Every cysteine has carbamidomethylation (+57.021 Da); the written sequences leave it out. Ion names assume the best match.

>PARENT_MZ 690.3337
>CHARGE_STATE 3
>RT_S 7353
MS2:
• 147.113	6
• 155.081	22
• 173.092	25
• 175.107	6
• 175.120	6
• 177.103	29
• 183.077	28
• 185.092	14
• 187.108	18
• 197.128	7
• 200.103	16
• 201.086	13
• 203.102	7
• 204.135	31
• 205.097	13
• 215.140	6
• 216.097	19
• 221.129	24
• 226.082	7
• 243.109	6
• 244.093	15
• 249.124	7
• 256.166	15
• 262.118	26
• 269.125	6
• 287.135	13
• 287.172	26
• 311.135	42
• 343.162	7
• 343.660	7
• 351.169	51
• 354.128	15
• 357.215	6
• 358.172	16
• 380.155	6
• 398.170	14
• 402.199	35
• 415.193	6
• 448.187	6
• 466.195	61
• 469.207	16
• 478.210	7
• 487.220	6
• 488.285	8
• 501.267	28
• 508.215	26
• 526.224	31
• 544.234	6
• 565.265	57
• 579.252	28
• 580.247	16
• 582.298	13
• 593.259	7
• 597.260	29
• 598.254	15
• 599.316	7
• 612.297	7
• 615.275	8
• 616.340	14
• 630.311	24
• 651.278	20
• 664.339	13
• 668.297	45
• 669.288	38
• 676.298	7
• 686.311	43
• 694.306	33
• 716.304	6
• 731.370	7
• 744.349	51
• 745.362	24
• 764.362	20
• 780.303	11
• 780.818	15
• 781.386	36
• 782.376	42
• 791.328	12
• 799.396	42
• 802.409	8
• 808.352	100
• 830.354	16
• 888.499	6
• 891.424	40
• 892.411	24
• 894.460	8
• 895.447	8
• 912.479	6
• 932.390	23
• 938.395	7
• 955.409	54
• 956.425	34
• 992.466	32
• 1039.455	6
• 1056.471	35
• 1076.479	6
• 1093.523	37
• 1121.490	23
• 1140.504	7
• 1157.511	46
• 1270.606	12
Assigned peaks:
mz,ion
147.113,y1 +K
204.135,y2 +G
351.169,y3 +M[+15.9949]
466.195,y4 +D
565.265,y5 +V
694.306,y6 +E
808.352,y7 +N
955.409,y8 +F
478.210,y8++
1056.471,y9 +T
1157.511,y10 +T
579.252,y10++
1270.606,y11 +L
201.086,b2 +EA
544.234,b5 +QNT
615.275,b6 +A
686.311,b7 +A
799.396,b8 +L
912.479,b9 +L
187.108,y2-NH3
287.172,y3-CH4SO
402.199,y4-CH4SO
448.187,y4-H2O
501.267,y5-CH4SO
630.311,y6-CH4SO
676.298,y6-H2O
744.349,y7-CH4SO
791.328,y7-NH3
891.424,y8-CH4SO
938.395,y8-NH3
469.207,y8-H2O++
992.466,y9-CH4SO
1039.455,y9-NH3
1093.523,y10-CH4SO
1140.504,y10-NH3
183.077,b2-H2O
311.135,b3-H2O
526.224,b5-H2O
597.260,b6-H2O
598.254,b6-NH3
668.297,b7-H2O
669.288,b7-NH3
781.386,b8-H2O
782.376,b8-NH3
894.460,b9-H2O
895.447,b9-NH3
173.092,a2
175.107,internal TT-CO
185.092,internal TT-H2O
197.128,internal LT-H2O
200.103,internal AQ
203.102,internal TT
215.140,internal LT
216.097,internal NT
221.129,internal TF-CO
226.082,internal NE-H2O
243.109,internal QN
244.093,internal NE
249.124,internal TF
256.166,internal AAL
262.118,internal FN
269.125,internal NTA-H2O
287.135,internal NTA
343.162,internal NEV
357.215,internal TAAL
358.172,internal NTAA
415.193,internal AQNT
Sequence: EAQNTAALLTTFNEVDM[+15.9949]GK, 99%
PTMs: oxidation on M17
Molecular formula: C87H141N23O33S
Calculated mass: 2067.9783 Da
Matched intensity: 77%
Bond coverage: 15 of 18
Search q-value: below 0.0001
Source protein: Dihydrolipoyllysine-residue succinyltransferase component of 2-oxoglutarate dehydrogenase complex (B9G79_05645, A0A1Z3N6M0)
Residues: 202-220

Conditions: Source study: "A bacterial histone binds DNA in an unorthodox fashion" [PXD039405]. Sample conditions: organism: Bdellovibrio bacteriovorus; material: cells; extract: whole cell extract; method: Q Exactive, HCD, 120 min gradient. Protease used: trypsin. Fragmented by HCD.